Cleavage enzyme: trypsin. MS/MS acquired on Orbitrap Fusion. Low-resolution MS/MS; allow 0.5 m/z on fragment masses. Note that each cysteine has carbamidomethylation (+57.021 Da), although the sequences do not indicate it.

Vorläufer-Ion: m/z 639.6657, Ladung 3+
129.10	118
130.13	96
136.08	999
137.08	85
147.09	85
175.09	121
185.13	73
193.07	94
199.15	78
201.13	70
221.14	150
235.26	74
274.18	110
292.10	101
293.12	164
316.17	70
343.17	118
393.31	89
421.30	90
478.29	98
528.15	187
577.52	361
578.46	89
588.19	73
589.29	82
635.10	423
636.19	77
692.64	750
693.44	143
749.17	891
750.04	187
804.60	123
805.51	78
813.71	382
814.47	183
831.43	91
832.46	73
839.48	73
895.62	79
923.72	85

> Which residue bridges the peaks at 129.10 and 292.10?
It works out to 163.00, which fits tyrosine (Y) (residue mass 163.06).

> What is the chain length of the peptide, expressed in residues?
18 residues.

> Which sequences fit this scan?
AGYEIDDVVVNAATRPAR
Estimated confidence: very strong, 99%
Runners-up: none

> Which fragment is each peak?
b2+ at 129.10; imm. Y at 136.08; y1+ at 175.09; b3-H2O+ at 274.18; b3+ at 292.10; y3+ at 343.17; y9++ at 478.29; y10++ at 528.15; y11++ at 577.52; b11++ at 588.19; y12++ at 635.10; y13++ at 692.64; y14++ at 749.17; y15-H2O++ at 804.60; y15++ at 813.71; y8-NH3+ at 839.48; y17++ at 923.72

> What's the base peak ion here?
The peak at m/z 136.08 is the ion imm. Y, which here means the immonium ion of tyrosine.

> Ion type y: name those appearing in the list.
y1, y3, y9, y10, y11, y12, y13, y14, y15 and y17.

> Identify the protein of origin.
Ribosome maturation factor RimP (rimP, A0QVM3), residues 29 to 46.

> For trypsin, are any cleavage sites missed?
There are none.